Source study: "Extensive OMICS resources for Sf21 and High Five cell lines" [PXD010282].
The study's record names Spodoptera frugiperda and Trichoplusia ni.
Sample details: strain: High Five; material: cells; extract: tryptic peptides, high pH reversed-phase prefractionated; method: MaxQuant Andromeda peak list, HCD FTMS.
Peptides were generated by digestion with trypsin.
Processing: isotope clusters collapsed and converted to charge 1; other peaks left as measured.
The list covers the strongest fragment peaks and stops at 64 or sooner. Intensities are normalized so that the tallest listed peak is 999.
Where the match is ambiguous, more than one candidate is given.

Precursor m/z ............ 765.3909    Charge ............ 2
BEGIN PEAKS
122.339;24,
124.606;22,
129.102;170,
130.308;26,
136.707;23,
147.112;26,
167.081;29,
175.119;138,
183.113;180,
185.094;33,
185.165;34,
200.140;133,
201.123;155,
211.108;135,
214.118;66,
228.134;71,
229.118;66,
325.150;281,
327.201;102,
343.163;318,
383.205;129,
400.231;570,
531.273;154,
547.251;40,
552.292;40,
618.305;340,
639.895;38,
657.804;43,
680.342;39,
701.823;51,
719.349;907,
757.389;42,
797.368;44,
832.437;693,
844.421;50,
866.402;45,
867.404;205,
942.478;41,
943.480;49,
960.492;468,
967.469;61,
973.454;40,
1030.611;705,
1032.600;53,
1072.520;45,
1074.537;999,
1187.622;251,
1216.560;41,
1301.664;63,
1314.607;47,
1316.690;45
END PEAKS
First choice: EVNLNQITSMPQR
ID confidence: 99%
PTMs: none
Chemical formula: C63H108N20O22S
Share of listed intensity explained: 74%
Backbone bonds with an ion: 10 of 12
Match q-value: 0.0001
Precursor neutral mass: 1528.767 Da
Order taken from the database: E1-V2, P11-Q12
Peak labels:
175.119 → y1
400.231 → y3
531.273 → y4
618.305 → y5
719.349 → y6
832.437 → y7
960.492 → y8
1074.537 → y9
1187.622 → y10
1301.664 → y11
229.118 → b2
343.163 → b3
383.205 → y3-NH3
942.478 → y8-H2O
943.480 → y8-NH3
211.108 → b2-H2O
325.150 → b3-H2O
680.342 → b6-H2O
201.123 → a2
200.140 → internal-NL-CO
214.118 → internal-VN
228.134 → internal-NL
327.201 → internal-VNL